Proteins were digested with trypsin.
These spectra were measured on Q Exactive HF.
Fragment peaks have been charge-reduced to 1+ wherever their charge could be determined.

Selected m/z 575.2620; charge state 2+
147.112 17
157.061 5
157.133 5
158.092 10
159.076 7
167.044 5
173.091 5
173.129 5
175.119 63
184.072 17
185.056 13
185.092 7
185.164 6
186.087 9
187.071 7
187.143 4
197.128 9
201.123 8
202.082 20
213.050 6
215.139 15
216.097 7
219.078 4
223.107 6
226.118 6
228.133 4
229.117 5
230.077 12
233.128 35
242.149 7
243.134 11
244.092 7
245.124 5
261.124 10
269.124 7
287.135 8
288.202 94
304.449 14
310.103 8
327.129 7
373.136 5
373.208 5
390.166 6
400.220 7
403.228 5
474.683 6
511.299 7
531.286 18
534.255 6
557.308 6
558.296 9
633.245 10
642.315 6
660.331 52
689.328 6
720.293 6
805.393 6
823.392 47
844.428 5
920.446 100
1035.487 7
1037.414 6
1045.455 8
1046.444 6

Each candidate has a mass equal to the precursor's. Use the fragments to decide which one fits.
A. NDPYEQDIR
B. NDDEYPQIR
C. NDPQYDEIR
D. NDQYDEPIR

A, namely NDPYEQDIR.

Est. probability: 99%
Annotated peaks: 175.119 is y1; 288.202 is y2; 403.228 is y3; 531.286 is y4; 660.331 is y5; 823.392 is y6; 920.446 is y7; 230.077 is b2; 327.129 is b3; 158.092 is y1-NH3; 642.315 is y5-H2O; 213.050 is b2-NH3; 310.103 is b3-NH3; 202.082 is a2; 201.123 is internal DI-CO; 216.097 is internal QD-CO; 229.117 is internal DI; 233.128 is internal PY-CO; 244.092 is internal QD; 261.124 is internal PY; 373.136 is internal EQD; 390.166 is internal PYE; 633.245 is internal PYEQD